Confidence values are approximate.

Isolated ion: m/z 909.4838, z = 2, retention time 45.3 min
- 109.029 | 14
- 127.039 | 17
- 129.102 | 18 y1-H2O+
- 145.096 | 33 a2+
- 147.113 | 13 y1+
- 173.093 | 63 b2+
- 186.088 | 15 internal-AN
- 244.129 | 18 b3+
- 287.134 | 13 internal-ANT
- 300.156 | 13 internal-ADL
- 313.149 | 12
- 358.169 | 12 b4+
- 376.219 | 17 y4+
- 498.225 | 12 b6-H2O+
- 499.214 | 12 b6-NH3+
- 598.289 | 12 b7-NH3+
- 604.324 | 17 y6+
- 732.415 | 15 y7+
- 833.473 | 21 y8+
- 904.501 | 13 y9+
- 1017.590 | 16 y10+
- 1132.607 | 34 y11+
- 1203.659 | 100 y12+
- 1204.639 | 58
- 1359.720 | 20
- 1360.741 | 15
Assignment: TAANTGVADLATKVESAAK (0.99)
PTMs: none
Formula: C76H132N22O29
Theoretical neutral mass: 1816.9531 Da
Share of listed intensity explained: 77%
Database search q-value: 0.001
From protein: Uncharacterized protein (AFUB_097500, B0YE15)
Location: 206-224
Residues whose order the peaks leave open: T1-A2, T5-V7, V14-E15, S16-A18

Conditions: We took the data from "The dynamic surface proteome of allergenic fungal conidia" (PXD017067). Enzyme: trypsin. The mass spectrometer used for acquisition was Q Exactive.